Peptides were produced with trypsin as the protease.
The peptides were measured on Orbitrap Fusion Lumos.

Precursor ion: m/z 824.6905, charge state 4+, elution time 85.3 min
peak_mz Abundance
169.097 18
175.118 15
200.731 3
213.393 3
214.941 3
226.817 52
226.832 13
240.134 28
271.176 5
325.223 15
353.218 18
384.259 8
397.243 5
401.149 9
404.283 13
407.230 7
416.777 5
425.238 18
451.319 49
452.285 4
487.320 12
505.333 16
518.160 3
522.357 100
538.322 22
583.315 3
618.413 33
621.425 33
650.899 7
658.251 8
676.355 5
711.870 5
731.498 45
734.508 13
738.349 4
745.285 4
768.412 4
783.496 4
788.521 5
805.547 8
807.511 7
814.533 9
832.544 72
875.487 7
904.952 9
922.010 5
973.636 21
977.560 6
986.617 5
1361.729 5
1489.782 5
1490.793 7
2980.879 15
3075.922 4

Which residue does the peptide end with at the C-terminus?
That is lysine (K).

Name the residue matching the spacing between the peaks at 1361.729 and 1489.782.
The difference is 128.053, which corresponds to glutamine (Q), residue mass 128.059.

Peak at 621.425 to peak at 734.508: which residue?
The observed gap, 113.083, agrees with the residue mass of leucine or isoleucine (L/I), 113.084.

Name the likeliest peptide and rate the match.
(tmtpro)-VTILTPGMDEQGNM(ox)SEEGIPAALVAK(tmtpro) - 98%

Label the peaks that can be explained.
451.319 (y1) | 522.357 (y2) | 621.425 (y3) | 734.508 (y4) | 805.547 (y5) | 973.636 (y7) | 487.320 (y7 2+) | 404.283 (b1) | 505.333 (b2) | 618.413 (b3) | 731.498 (b4) | 832.544 (b5) | 986.617 (b7) | 1361.729 (b10) | 1489.782 (b11) | 788.521 (y5-NH3) | 814.533 (b5-H2O) | 169.097 (internal PA) | 240.134 (internal PAA) | 353.218 (internal IPAA) | 401.149 (internal PGMD) | 452.285 (internal PAALV) | 658.251 (internal PGMDEQ) | 1490.793 (b11 iso1)

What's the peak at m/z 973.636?
At m/z 973.636: y7, corresponding to the last 7 residues (PAALVAK), charge 1+.

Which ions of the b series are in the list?
b1, b2, b3, b4, b5, b7, b10 and b11.

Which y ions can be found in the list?
y1, y2, y3, y4, y5 and y7.